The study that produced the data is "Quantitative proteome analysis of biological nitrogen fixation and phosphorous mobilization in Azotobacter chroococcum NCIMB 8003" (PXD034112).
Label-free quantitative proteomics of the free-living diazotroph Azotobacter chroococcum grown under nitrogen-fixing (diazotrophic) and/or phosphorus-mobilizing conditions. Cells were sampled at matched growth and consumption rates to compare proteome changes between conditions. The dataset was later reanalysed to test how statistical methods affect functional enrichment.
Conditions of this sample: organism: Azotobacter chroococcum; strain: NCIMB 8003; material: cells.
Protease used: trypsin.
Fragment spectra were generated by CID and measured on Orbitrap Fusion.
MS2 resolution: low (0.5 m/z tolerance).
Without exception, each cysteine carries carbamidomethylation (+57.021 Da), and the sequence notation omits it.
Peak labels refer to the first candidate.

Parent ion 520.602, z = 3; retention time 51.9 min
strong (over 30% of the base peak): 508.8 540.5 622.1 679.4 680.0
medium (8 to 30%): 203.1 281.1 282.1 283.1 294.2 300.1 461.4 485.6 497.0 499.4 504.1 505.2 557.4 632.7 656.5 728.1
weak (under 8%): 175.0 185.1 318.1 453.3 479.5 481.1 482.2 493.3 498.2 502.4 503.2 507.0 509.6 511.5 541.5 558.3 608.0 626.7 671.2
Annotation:
ion	m/z
y5+	557.4
y8++ +HLN	461.4
y9++ +A	497.0
y10++ +S	540.5
y11++ +Y	622.1
y12++ +D	679.4
b2+ +DS	203.1
b3+ +D	318.1
b4+ +Y	481.1
b9++	502.4
b2-H2O+	185.1
b3-H2O+	300.1
a2+	175.0
y5+ M+1	558.3
Peptide candidates:
#1 DSDYSAHLNPLLSK: 99%
Modified residues: none | Explained intensity: 53% | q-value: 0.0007